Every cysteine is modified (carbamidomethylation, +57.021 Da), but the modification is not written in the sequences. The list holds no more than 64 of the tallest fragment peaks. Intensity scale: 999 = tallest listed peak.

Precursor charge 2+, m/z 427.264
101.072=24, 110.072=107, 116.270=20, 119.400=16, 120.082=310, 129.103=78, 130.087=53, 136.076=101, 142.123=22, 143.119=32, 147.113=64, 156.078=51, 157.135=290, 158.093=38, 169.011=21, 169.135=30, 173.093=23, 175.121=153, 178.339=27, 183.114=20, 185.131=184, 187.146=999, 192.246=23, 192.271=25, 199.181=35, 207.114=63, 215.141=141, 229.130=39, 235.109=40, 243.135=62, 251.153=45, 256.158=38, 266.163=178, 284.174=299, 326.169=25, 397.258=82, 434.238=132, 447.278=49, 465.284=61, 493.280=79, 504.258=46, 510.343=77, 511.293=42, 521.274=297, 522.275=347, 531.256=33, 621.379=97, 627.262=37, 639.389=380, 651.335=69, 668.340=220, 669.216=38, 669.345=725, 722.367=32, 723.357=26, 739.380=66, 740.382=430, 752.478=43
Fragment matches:
ion	m/z
y1	147.113
y2	284.174
y3	397.258
y4	510.343
y5	639.389
y6	752.478
b2	215.141
y1-H2O	129.103
y1-NH3	130.087
y2-H2O	266.163
y5-H2O	621.379
b3-H2O	326.169
a2	187.146
int ELIH	493.280
imm(H)	110.072
First choice: TIELIHK - near certain
Modified residues: none
Intensity explained: 38%
Residues whose order the peaks leave open: none
Likely co-fragmented peptide: LAFSSTAR [z=2] - y1 175.121, b2 185.131, y4 434.238, y5 521.274, y6 668.340, y7 739.380

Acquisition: Proteolysis: trypsin. The spectra come from Orbitrap Fusion Lumos, and fragmentation was by HCD.